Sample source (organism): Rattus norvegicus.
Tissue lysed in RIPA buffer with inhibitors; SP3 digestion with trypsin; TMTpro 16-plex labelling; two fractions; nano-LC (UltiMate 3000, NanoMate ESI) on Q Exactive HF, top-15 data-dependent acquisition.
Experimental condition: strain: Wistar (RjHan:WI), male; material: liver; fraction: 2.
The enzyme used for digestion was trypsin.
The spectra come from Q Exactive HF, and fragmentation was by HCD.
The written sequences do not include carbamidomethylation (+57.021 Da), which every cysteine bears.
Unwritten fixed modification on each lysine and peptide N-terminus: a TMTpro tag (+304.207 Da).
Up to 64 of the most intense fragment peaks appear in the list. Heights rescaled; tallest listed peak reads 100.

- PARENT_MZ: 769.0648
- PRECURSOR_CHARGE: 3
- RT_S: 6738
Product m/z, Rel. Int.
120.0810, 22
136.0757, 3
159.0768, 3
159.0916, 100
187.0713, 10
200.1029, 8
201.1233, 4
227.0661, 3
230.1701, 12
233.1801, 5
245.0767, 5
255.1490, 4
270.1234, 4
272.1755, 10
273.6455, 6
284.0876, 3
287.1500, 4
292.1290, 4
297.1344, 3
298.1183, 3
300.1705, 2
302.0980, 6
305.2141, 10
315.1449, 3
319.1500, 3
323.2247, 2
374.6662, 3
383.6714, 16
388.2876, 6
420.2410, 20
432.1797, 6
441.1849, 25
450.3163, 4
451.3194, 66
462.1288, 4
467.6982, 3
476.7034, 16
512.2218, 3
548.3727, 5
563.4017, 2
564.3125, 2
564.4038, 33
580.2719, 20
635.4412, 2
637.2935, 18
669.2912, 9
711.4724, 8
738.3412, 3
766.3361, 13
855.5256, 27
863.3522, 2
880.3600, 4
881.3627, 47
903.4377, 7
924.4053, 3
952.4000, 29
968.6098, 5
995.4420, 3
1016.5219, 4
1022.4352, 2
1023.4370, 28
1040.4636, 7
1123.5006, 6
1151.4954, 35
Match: DCGEDAAQWISGFLK
Match probability: 0.99
Molecular formula: C90[13C]14H159N21[15N]4O31S
Calculated mass: 2304.1706 Da
Explained intensity: 77%
Backbone bonds with an ion: 13 of 14
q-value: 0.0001
Assignments:
ion	m/z
F immonium	120.0810
internal-GE-CO	159.0768
W immonium	159.0916
internal-GE	187.0713
internal-AQ	200.1029
internal-IS	201.1233
internal-ED-H2O	227.0661
internal-ED	245.0767
internal-WI-CO	272.1755
internal-GED-H2O	284.0876
internal-QW-CO	287.1500
internal-SGF	292.1290
internal-WI	300.1705
internal-GED	302.0980
whole tag	305.2141
internal-QW	315.1449
b1	420.2410
y1	451.3194
internal-CGED	462.1288
y2	564.4038
b2	580.2719
b3	637.2935
y3	711.4724
a4	738.3412
b4	766.3361
y5	855.5256
b5-H2O	863.3522
b5	881.3627
a6	924.4053
b6	952.4000
y6	968.6098
a7	995.4420
b7	1023.4370
a8	1123.5006
b8	1151.4954